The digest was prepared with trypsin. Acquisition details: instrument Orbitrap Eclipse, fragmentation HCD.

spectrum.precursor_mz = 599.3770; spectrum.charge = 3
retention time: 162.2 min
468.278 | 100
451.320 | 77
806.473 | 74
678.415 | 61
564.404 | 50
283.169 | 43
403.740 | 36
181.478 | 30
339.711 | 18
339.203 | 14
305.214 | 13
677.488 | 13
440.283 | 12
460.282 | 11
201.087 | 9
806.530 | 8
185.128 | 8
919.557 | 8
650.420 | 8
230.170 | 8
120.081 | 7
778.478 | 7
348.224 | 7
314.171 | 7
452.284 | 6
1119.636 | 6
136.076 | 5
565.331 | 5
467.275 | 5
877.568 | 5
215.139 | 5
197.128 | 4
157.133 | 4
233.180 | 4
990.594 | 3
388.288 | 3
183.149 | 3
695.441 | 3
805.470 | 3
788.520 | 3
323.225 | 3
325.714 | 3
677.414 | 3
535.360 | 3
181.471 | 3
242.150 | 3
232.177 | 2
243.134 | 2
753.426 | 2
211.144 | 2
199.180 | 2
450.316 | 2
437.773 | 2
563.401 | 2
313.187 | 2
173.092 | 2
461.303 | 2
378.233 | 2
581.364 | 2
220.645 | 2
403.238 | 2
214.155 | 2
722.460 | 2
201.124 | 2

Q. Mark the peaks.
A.
immonium Y 136.076
LA-CO internal 157.133
AE-CO internal 173.092
PL-CO internal 183.149
LA internal 185.128
AE internal 201.087
PL internal 211.144
LQ-CO internal 214.155
EL-CO internal 215.139
LQ internal 242.150
EL internal 243.134
intact tag 305.214
QLA internal 313.187
LAE internal 314.171
PLQ internal 339.203
a1+ 440.283
y1+ 451.320
PLQL internal 452.284
b1+ 468.278
y2+ 564.404
b2+ 565.331
a3+ 650.420
y3+ 677.488
b3+ 678.415
a4+ 778.478
y4-H2O+ 788.520
b4+ 806.473
y4+ 806.530
y5+ 877.568
b5+ 919.557
b6+ 990.594
b7+ 1119.636

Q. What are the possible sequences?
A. {"[TMTpro]-YPLQLAELLK[TMTpro]": "very high"}

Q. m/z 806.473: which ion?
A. mz=806.473; ion=b4+; description=the first 4 residues (YPLQ), charge 1+

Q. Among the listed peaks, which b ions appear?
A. b1, b2, b3, b4, b5, b6 and b7.

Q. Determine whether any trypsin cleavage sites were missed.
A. No missed cleavages.